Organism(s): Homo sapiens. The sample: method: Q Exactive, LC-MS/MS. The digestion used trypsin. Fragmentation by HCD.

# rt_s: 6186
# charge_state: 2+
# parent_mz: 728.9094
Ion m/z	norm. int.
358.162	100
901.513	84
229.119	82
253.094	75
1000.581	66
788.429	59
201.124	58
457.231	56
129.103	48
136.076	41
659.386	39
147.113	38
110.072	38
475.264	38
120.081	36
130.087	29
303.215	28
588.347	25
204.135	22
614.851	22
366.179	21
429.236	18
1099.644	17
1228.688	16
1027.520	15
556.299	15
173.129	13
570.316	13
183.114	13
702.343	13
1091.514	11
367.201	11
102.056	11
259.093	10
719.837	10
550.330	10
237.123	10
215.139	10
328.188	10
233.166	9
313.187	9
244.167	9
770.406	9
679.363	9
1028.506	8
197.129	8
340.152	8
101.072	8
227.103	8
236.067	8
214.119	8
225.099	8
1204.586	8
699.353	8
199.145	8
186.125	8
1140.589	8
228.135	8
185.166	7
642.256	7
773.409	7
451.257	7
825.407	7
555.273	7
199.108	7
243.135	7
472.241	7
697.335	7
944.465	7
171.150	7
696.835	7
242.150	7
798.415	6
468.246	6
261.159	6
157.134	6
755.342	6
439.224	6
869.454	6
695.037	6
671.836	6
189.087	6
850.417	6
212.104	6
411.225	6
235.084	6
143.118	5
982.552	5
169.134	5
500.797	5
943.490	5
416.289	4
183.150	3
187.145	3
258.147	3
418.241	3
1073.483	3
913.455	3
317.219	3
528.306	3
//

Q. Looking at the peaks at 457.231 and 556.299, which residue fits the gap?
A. A difference of 99.068 is observed; it matches valine (V), residue mass 99.068.

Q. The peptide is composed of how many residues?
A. It has 13 residues.

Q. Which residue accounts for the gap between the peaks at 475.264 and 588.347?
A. That is a gap of 113.083, so it matches leucine or isoleucine (L/I) (residue mass 113.084).

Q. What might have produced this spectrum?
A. VEEVVLEAIGDRK
ID confidence: almost certain, 99%

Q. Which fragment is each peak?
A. immonium E (102.056), y1-H2O (129.103), y1-NH3 (130.087), y1 (147.113), int VV-CO (171.150), int VV (199.145), a2 (201.124), int LE-CO (215.139), b2 (229.119), int AIG (242.150), int LE (243.135), int EE (259.093), y2 (303.215), int EVV (328.188), b3-H2O (340.152), b3 (358.162), y3 (418.241), a4 (429.236), b4-H2O (439.224), y8^2 (451.257), b4 (457.231), y4 (475.264), y9^2 (500.797), a5 (528.306), y10^2 (550.330), b5 (556.299), y5 (588.347), y11^2 (614.851), y6 (659.386), y7 (788.429), y8 (901.513), b9 (982.552), y9 (1000.581), y10 (1099.644), y11 (1228.688)

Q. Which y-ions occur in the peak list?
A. y1, y2, y3, y4, y5, y6, y7, y8, y9, y10 and y11.